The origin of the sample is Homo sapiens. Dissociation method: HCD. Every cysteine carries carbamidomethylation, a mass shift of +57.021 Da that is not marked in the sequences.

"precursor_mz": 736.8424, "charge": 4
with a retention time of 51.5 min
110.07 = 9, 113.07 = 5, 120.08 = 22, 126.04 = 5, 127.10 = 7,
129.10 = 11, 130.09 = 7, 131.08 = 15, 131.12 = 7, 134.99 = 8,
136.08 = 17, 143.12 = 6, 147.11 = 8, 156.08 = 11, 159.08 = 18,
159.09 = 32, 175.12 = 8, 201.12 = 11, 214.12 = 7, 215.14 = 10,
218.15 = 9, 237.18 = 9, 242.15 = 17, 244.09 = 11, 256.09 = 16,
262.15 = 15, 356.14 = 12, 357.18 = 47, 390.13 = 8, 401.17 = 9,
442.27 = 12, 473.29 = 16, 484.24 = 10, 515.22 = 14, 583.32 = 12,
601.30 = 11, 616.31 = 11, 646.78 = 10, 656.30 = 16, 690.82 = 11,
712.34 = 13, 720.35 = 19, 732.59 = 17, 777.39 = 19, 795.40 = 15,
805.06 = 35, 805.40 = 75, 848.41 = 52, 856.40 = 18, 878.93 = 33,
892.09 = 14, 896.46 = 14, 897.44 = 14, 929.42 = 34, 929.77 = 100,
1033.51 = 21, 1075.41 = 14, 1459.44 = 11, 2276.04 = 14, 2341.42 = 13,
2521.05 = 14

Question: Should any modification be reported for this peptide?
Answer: The answer is no.

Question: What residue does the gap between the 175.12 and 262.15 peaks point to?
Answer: The interval measures 87.03 and matches serine (S), residue mass 87.03.

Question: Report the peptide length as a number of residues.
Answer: Residue count: 24.

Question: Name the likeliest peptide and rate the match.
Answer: GTDEEEERELFGLQFMHTYIQESR
Reliability: 99%

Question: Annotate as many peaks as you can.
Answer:
m/z 175.12: y1+
m/z 262.15: y2+
m/z 795.40: y6+
m/z 896.46: y7+
m/z 1033.51: y8+
m/z 656.30: y10++
m/z 720.35: y11++
m/z 805.40: y13++
m/z 878.93: y14++
m/z 805.06: y19+++
m/z 929.42: y22+++
m/z 159.08: b2+
m/z 1075.41: b9+
m/z 777.39: y6-H2O+
m/z 256.09: b3-H2O+
m/z 131.08: a2+
m/z 732.59: parent-NH3++++
m/z 242.15: internal LQ
m/z 110.07: immonium H
m/z 120.08: immonium F
m/z 136.08: immonium Y